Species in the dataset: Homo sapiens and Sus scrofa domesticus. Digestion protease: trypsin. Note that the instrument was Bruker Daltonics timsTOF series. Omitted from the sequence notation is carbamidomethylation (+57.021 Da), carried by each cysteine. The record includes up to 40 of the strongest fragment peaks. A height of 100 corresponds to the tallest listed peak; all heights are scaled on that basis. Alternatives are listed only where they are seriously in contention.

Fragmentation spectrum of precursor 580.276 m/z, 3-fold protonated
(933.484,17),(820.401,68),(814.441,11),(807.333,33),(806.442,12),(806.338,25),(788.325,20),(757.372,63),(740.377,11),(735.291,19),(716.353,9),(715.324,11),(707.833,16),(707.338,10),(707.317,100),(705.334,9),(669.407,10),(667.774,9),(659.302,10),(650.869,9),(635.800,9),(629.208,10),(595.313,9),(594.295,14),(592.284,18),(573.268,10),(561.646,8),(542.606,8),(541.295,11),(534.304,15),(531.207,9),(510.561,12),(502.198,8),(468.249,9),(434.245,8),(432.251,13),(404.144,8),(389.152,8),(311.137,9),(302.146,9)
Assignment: GFGTDEQAIIDCLGSR - probable
Modifications: only the fixed ones
Molecular formula: C72H115N21O27S
Calculated mass: 1737.7992 Da
Intensity explained: 44%
Cleavages seen: 6 of 15
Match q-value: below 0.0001
Ion assignments:
(933.484,17) y_8,(820.401,68) y_7,(814.441,11) unknown,(807.333,33) unknown,(806.442,12) unknown,(806.338,25) b_8,(788.325,20) b_8-H2O,(757.372,63) unknown,(740.377,11) unknown,(735.291,19) b_7,(716.353,9) unknown,(715.324,11) unknown,(707.833,16) unknown,(707.338,10) unknown,(707.317,100) y_6,(705.334,9) unknown,(669.407,10) unknown,(667.774,9) unknown,(659.302,10) unknown,(650.869,9) unknown,(635.800,9) unknown,(629.208,10) unknown,(595.313,9) unknown,(594.295,14) unknown,(592.284,18) y_5,(573.268,10) unknown,(561.646,8) unknown,(542.606,8) unknown,(541.295,11) unknown,(534.304,15) unknown,(531.207,9) unknown,(510.561,12) unknown,(502.198,8) unknown,(468.249,9) unknown,(434.245,8) unknown,(432.251,13) y_4,(404.144,8) unknown,(389.152,8) int IDC,(311.137,9) unknown,(302.146,9) y_3-NH3